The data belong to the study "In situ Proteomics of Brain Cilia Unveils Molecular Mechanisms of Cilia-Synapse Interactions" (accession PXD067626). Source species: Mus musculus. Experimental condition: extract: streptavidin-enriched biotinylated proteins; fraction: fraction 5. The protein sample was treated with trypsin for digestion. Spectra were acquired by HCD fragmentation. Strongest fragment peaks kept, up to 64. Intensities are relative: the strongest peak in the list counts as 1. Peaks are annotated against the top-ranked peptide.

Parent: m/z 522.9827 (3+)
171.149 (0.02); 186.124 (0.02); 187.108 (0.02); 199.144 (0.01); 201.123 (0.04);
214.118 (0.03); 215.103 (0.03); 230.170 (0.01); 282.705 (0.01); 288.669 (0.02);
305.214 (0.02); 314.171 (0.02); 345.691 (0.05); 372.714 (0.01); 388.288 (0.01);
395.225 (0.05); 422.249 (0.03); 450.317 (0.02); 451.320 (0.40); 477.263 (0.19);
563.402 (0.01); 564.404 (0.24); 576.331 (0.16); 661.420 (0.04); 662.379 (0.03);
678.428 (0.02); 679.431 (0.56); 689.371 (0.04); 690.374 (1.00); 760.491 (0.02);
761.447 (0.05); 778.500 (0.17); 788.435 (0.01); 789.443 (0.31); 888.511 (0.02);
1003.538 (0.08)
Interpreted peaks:
451.320,y1
564.404,y2
282.705,y2 2+
679.431,y3
778.500,y4
477.263,b2
576.331,b3
690.374,b4
789.443,b5
888.511,b6
1003.538,b7
661.420,y3-H2O
760.491,y4-H2O
662.379,a4
761.447,a5
171.149,internal VV-CO
186.124,internal VN-CO
187.108,internal DV-CO
199.144,internal VV
214.118,internal VN
215.103,internal DV
314.171,internal VVD
305.214,intact tag
What it could be:
  (+304.21)-GDVNVVDLK(+304.21) (almost certain)
Modifications: a TMTpro tag on the N-terminus and a TMTpro tag on K9
Chemical formula: C57[13C]14H121N13[15N]4O21
Calculated monoisotopic mass: 1565.9274 Da
Matched intensity: 91%
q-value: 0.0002
Species: Mus musculus
Measured neutral mass: 1565.926 Da